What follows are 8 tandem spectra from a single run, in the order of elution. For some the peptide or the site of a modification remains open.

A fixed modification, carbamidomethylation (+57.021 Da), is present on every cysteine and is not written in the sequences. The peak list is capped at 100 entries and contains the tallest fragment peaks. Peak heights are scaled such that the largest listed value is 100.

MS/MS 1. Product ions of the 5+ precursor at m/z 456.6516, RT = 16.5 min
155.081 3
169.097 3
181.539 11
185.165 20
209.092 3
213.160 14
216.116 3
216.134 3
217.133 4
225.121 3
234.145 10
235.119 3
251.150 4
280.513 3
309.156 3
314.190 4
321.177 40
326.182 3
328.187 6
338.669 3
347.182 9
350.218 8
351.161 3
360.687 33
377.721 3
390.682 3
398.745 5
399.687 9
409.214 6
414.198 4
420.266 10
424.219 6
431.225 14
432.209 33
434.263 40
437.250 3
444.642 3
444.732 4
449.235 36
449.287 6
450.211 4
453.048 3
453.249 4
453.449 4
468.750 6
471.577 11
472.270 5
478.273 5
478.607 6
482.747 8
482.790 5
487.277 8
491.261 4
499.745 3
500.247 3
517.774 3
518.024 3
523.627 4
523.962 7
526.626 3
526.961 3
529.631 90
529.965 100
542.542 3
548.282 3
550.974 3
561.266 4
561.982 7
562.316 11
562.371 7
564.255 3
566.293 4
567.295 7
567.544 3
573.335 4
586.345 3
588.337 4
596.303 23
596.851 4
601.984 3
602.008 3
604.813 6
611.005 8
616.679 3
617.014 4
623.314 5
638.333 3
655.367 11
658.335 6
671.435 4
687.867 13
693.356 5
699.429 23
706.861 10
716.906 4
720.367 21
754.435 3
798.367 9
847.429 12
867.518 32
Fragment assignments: internal PG 155.08, internal PA 169.10, a2 185.17, b2 213.16, y4-H2O²⁺ 216.12, y2-H2O 216.13, y4²⁺ 225.12, y2 234.15, internal HP 235.12, internal HL 251.15, internal PPN 309.16, y3 321.18, y6-NH3²⁺ 338.67, y6²⁺ 347.18, b6²⁺ 350.22, b7²⁺ 398.75, y8²⁺ 424.22, y4-H2O 431.23, y4-NH3 432.21, b8²⁺ 434.26, internal PPNK 437.25, y4 449.24, b4 449.29, parent-H2O⁵⁺ 453.05, parent-NH3⁵⁺ 453.25, parent-NH3⁵⁺ M+1 453.45, y13³⁺ 471.58, b13³⁺ 478.27, b13³⁺ M+1 478.61, b9²⁺ 482.79, internal VHLH 487.28, b15³⁺ 529.63, b15³⁺ M+1 529.97, b16³⁺ 561.98, b16³⁺ M+1 562.32, b5 562.37, internal PPNKE 566.29, b11²⁺ 588.34, y5 596.30, b17³⁺ 611.01, internal PNKEPG 623.31, y12²⁺ 658.34, a6 671.44, y6 693.36, b6 699.43, y13²⁺ 706.86, b13²⁺ 716.91, y8 847.43, b8 867.52
Ranked matches:
1) IVVHLHPAPPNKEPGPFQSSK	secure, 99%
Chemical formula: C105H163N29O28; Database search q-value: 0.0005; Protein's organism: Homo sapiens

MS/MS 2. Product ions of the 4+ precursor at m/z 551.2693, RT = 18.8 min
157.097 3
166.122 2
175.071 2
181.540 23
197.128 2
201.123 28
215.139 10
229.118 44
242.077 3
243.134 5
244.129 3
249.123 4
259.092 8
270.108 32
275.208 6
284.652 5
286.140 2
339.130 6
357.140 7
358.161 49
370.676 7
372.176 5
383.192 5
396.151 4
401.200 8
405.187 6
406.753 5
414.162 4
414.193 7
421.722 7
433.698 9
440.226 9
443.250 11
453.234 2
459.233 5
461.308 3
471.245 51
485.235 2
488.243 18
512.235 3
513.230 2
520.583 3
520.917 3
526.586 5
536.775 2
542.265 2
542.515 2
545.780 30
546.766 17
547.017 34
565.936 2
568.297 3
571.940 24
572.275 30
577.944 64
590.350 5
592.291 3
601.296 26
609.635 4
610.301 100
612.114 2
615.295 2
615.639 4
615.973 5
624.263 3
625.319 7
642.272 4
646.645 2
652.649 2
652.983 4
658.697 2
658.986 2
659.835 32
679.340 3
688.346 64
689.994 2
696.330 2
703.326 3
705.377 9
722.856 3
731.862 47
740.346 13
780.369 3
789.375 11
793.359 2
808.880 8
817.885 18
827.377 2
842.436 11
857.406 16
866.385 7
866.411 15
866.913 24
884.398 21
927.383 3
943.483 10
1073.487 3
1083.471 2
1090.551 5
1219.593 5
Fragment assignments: internal GV 157.10, a2 201.12, internal EL-CO 215.14, b2 229.12, internal EL 243.13, internal SGV 244.13, internal FT 249.12, internal EE 259.09, internal PGD 270.11, y2 275.21, internal GVE 286.14, internal PGDS 357.14, b3 358.16, internal EEL 372.18, internal LPGD 383.19, internal PGDSG 414.16, y7²⁺ 421.72, y11³⁺ 440.23, a4 443.25, b4-H2O 453.23, y12³⁺ 459.23, y4 461.31, b4 471.25, y13³⁺ 488.24, internal PGDSGV 513.23, y14³⁺ 526.59, y9-H2O²⁺ 536.78, y9²⁺ 545.78, parent-H2O⁴⁺ 546.77, parent-NH3⁴⁺ 547.02, b5 568.30, y16³⁺ 577.94, y5 590.35, y10-H2O²⁺ 601.30, y10²⁺ 610.30, y17³⁺ 615.64, y17³⁺ M+1 615.97, b6 625.32, y11²⁺ 659.84, y12-H2O²⁺ 679.34, y12²⁺ 688.35, y6 705.38, y13-H2O²⁺ 722.86, y13²⁺ 731.86, b7 740.35, y14-H2O²⁺ 780.37, y14²⁺ 789.38, y15-H2O²⁺ 808.88, y15²⁺ 817.89, b8 827.38, y7 842.44, y16-H2O²⁺ 857.41, b9-H2O 866.39, y16²⁺ 866.41, y16²⁺ M+1 866.91, b9 884.40, y8 943.48, y9 1090.55, y10 1219.59
Ranked matches:
1) VEELPGDSGVEFTHDESVKK	secure, 99%
Chemical formula: C95H148N24O36; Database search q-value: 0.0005; Protein's organism: Homo sapiens

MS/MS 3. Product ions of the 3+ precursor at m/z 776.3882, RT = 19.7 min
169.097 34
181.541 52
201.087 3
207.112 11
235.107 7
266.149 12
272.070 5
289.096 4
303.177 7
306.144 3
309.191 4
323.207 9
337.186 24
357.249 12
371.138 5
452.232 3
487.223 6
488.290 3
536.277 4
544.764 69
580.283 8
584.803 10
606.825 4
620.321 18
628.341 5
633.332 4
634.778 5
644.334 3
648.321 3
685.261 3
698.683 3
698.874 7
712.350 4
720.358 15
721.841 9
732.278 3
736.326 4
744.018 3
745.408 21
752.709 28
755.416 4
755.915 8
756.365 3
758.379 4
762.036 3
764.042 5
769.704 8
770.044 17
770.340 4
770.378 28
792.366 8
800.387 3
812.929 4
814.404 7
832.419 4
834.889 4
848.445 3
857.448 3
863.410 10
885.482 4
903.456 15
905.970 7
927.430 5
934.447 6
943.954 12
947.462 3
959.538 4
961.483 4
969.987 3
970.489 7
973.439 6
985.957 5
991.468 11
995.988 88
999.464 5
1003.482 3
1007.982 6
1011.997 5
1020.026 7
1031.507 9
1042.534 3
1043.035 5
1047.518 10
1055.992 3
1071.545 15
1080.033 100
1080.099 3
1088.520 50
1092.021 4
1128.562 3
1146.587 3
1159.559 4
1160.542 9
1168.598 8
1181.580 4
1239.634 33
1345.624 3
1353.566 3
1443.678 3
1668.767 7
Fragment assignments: b2 169.10, internal EA 201.09, b3 266.15, internal QC 289.10, a4 309.19, internal PPK 323.21, b4 337.19, y3 357.25, y4 488.29, y10²⁺ 544.76, y11²⁺ 580.28, b12²⁺ 584.80, b13²⁺ 620.32, y5 648.32, y21³⁺ 720.36, y14²⁺ 721.84, y22³⁺ 752.71, parent-H2O³⁺ 770.38, y16²⁺ 834.89, y7 863.41, b9 885.48, y8 934.45, y18²⁺ 947.46, b20²⁺ 985.96, y9 991.47, y19²⁺ 995.99, y20²⁺ 1031.51, y21²⁺ 1080.03, y10 1088.52, y22²⁺ 1128.56, y11 1159.56, b12 1168.60, b13 1239.63, y13 1345.62, y16 1668.77
Ranked matches:
1) APPAPPKPEPGEAPGASQCMPLK	secure, 99%
Chemical formula: C102H163N27O31S2; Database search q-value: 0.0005; Protein's organism: Homo sapiens

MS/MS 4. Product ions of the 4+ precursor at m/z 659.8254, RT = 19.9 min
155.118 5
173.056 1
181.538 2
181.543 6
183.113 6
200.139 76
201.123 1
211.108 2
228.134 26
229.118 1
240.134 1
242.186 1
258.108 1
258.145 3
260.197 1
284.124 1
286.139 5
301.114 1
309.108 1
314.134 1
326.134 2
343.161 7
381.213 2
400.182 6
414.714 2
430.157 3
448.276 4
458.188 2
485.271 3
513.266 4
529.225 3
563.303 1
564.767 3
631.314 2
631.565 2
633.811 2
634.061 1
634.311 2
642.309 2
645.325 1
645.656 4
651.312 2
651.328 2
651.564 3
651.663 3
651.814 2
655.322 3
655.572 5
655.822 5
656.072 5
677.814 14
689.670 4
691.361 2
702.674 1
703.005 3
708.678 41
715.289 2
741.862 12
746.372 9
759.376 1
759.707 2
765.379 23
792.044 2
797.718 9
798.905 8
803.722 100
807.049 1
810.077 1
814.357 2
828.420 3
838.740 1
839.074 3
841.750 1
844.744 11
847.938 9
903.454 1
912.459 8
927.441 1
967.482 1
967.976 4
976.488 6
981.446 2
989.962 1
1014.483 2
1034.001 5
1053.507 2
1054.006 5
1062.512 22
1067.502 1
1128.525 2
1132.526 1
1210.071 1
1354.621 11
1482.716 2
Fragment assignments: internal DG 173.06, a2 200.14, internal ID-CO 201.12, b2-NH3 211.11, b2 228.13, internal ID 229.12, y2-H2O 242.19, internal QE 258.11, y2 260.20, internal IDG 286.14, internal GDQ 301.11, b3-NH3 326.13, b3 343.16, b4 400.18, y7²⁺ 414.71, internal GDQE 430.16, y4 448.28, a5 485.27, b5 513.27, y5 563.30, y10²⁺ 564.77, y23⁴⁺ 631.31, y23⁴⁺ M+1 631.57, y17³⁺ 651.33, y17³⁺ M+1 651.66, parent-H2O⁴⁺ 655.32, parent-NH3⁴⁺ 655.57, parent-NH3⁴⁺ M+1 655.82, parent-NH3⁴⁺ M+2 656.07, y12²⁺ 677.81, y18³⁺ 689.67, y6 691.36, y19³⁺ 708.68, y13²⁺ 741.86, y20³⁺ 746.37, y21³⁺ 765.38, y22³⁺ 803.72, y7 828.42, y15²⁺ 847.94, y16-H2O²⁺ 903.45, y16²⁺ 912.46, y17-H2O²⁺ 967.48, y17-NH3²⁺ 967.98, y17²⁺ 976.49, y9 1014.48, y18²⁺ 1034.00, y19-H2O²⁺ 1053.51, y19-NH3²⁺ 1054.01, y19²⁺ 1062.51, y10 1128.53, y12 1354.62, y13 1482.72
Ranked matches:
1) NIDGIGDQEVIKPENGEHQDSTLK	secure, 99%
Chemical formula: C110H178N32O43; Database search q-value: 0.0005; Protein's organism: Homo sapiens

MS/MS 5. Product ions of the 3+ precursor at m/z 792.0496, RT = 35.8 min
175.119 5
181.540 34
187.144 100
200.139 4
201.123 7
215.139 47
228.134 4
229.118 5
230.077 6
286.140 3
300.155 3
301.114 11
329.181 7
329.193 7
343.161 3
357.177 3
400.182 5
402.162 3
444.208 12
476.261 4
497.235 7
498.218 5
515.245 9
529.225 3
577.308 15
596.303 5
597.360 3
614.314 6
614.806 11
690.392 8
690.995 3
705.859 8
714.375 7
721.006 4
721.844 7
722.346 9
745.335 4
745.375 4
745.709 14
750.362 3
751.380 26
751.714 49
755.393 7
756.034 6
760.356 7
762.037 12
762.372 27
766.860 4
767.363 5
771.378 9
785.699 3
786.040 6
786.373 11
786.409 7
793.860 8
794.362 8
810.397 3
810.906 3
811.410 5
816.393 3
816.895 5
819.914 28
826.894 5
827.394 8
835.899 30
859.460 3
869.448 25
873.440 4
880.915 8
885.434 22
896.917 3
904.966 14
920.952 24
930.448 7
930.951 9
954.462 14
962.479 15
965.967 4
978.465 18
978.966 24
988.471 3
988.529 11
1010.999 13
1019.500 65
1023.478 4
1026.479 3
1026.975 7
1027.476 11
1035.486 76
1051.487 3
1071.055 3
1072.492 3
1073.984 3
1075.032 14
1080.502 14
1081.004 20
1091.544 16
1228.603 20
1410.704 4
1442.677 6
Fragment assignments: -
Ranked matches: unassigned

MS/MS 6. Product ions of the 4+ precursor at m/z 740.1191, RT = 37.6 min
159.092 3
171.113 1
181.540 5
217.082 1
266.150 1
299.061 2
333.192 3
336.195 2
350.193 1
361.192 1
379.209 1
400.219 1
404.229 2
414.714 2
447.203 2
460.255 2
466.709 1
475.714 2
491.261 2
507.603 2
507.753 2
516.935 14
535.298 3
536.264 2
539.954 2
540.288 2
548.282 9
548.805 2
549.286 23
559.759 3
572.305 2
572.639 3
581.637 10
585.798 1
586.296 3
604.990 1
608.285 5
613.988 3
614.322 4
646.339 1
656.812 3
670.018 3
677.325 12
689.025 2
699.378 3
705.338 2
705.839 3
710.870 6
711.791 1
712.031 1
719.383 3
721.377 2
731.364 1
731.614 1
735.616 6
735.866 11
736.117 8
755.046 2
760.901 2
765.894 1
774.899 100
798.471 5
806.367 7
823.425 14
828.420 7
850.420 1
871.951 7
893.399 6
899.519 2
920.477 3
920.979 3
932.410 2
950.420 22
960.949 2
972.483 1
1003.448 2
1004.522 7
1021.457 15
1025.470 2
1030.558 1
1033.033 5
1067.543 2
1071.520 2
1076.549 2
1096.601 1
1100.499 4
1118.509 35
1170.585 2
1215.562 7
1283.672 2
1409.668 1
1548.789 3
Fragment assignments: imm(W) 159.09, internal SE 217.08, internal PPA 266.15, y2 333.19, b6²⁺ 350.19, internal LHQ 379.21, y3 404.23, b7²⁺ 414.71, y8²⁺ 447.20, internal PPPPA 460.26, y9-H2O²⁺ 466.71, y9²⁺ 475.71, y4 491.26, b8²⁺ 507.75, b13³⁺ 516.94, b9²⁺ 536.26, y5 548.28, b14³⁺ 549.29, y11²⁺ 559.76, b15³⁺ 581.64, b10²⁺ 585.80, b5 586.30, y12²⁺ 608.29, b16³⁺ 613.99, b16³⁺ M+1 614.32, b17³⁺ 646.34, y13²⁺ 656.81, b18³⁺ 670.02, y6 677.33, b19³⁺ 689.03, b6 699.38, y14²⁺ 705.34, y14²⁺ M+1 705.84, b12²⁺ 710.87, parent-H2O⁴⁺ 735.62, parent-NH3⁴⁺ 735.87, parent-NH3⁴⁺ M+1 736.12, b13-H2O²⁺ 765.89, b13²⁺ 774.90, y7 806.37, b14²⁺ 823.43, b7 828.42, b15²⁺ 871.95, y8 893.40, b16²⁺ 920.48, b16²⁺ M+1 920.98, y9-H2O 932.41, y9 950.42, y19²⁺ 972.48, y10-H2O 1003.45, b18²⁺ 1004.52, y10 1021.46, b19²⁺ 1033.03, b20-H2O²⁺ 1067.54, b9 1071.52, b20²⁺ 1076.55, y11-H2O 1100.50, y11 1118.51, b10 1170.59, y12 1215.56, b11 1283.67, y14 1409.67, b13 1548.79
Ranked matches:
1) SIRNDIEWGVLHQPPPPAGSEEGSAWK	secure, 99%
Chemical formula: C132H197N37O41; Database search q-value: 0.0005; Protein's organism: Homo sapiens

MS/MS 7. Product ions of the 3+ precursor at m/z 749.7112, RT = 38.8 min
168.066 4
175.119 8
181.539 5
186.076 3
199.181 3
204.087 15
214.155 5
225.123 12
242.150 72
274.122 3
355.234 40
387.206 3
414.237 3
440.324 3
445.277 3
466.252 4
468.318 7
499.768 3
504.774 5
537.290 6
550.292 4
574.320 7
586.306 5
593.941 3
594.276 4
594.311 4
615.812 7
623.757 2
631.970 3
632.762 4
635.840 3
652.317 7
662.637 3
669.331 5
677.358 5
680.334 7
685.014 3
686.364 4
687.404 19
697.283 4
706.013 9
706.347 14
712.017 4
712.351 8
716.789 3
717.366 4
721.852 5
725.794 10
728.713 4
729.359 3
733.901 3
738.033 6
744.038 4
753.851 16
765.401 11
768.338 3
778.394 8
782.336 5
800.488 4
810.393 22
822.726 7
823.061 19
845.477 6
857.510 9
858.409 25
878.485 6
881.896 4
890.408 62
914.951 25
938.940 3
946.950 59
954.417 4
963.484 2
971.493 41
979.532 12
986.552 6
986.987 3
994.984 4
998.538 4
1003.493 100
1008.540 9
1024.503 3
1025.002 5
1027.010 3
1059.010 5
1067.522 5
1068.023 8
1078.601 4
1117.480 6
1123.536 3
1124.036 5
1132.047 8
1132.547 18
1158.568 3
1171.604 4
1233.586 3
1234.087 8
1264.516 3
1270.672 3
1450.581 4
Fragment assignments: y1 175.12, a2 214.16, b2-NH3 225.12, b2 242.15, internal LC 274.12, b3 355.23, internal LLC 387.21, a4 440.32, b4 468.32, y8²⁺ 499.77, y9²⁺ 550.29, y5 594.31, y10²⁺ 615.81, y16³⁺ 669.33, y11²⁺ 680.33, y17³⁺ 712.02, y17³⁺ M+1 712.35, y12-CH4SO²⁺ 721.85, parent-NH3³⁺ 744.04, y12²⁺ 753.85, y13-CH4SO²⁺ 778.39, y13²⁺ 810.39, y14-CH4SO²⁺ 858.41, y14-NH3²⁺ 881.90, y14²⁺ 890.41, y15-CH4SO²⁺ 914.95, y15²⁺ 946.95, y16-CH4SO²⁺ 971.49, y16-NH3²⁺ 994.98, y16²⁺ 1003.49, y17-NH3²⁺ 1059.01, y17²⁺ 1067.52, y17²⁺ M+1 1068.02
Ranked matches:
1) IQLLCLM(+15.99)EMTFTRPANHR	secure, 99%
Chemical formula: C96H159N29O27S3; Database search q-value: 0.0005; Protein's organism: Homo sapiens

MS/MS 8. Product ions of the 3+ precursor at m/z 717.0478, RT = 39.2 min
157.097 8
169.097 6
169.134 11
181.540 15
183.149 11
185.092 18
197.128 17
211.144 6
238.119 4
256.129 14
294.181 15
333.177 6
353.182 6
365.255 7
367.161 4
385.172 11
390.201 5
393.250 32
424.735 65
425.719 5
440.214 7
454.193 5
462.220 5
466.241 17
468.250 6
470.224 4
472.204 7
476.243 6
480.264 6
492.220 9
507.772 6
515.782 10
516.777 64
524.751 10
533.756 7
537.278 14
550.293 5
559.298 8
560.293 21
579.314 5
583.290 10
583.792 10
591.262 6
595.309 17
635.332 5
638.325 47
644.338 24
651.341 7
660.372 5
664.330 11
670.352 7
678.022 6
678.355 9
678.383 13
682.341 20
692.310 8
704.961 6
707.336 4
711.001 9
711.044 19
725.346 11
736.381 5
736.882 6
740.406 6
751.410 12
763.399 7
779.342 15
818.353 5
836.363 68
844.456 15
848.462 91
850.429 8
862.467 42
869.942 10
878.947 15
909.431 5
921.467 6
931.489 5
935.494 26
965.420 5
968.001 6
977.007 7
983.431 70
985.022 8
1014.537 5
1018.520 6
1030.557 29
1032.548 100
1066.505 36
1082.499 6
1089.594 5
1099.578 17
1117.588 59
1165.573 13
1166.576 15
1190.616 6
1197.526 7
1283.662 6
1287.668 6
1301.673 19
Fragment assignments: internal SP-CO 157.10, internal PA 169.10, a2 169.13, internal PI-CO 183.15, internal SP 185.09, b2 197.13, internal PI 211.14, internal SPA-H2O 238.12, internal SPA 256.13, b3 294.18, internal PSPA 353.18, a4 365.26, b4 393.25, y8²⁺ 424.74, internal PSPAS 440.21, y4 466.24, y9²⁺ 468.25, internal PTSPS 470.22, y10-H2O²⁺ 507.77, y10²⁺ 516.78, y5 537.28, y11²⁺ 560.29, internal PPVPTS 579.31, y13-H2O²⁺ 635.33, y6 638.33, y13²⁺ 644.34, b7-H2O 660.37, b7 678.38, parent-H2O³⁺ 711.04, y15²⁺ 736.38, y15²⁺ M+1 736.88, y7 751.41, b9-H2O 844.46, y8 848.46, b9 862.47, y18-H2O²⁺ 869.94, y18²⁺ 878.95, y9 935.49, y20-H2O²⁺ 968.00, y20²⁺ 977.01, y10-H2O 1014.54, b11 1030.56, y10 1032.55, a12 1089.59, b12-H2O 1099.58, b12 1117.59, y12 1190.62, b14-H2O 1283.66, y13 1287.67, b14 1301.67
Ranked matches:
1) VPPVPTSPSPASPSPITAGSFR	favoured, 75%
2) PVPVPTSPSPASPSPITAGSFR	outside chance, 20%
These differ by one swap of neighbours.

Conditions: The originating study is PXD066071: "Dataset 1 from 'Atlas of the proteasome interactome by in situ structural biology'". Sample source (organism): Homo sapiens. In situ photo-crosslinking (SDA, UV) of HCT116 cells with a tagged proteasome subunit, followed by pull-down and crosslinking mass spectrometry to map proteasome interactions. These runs are size-exclusion fractions of enriched crosslinked peptides from the 26S proteasome, measured with a BoxCar method. Recorded for this sample: treatment: in situ SDA crosslinking with UV; fraction: SEC fraction 7. The protein sample was treated with trypsin for digestion. The instrument used was Orbitrap Eclipse.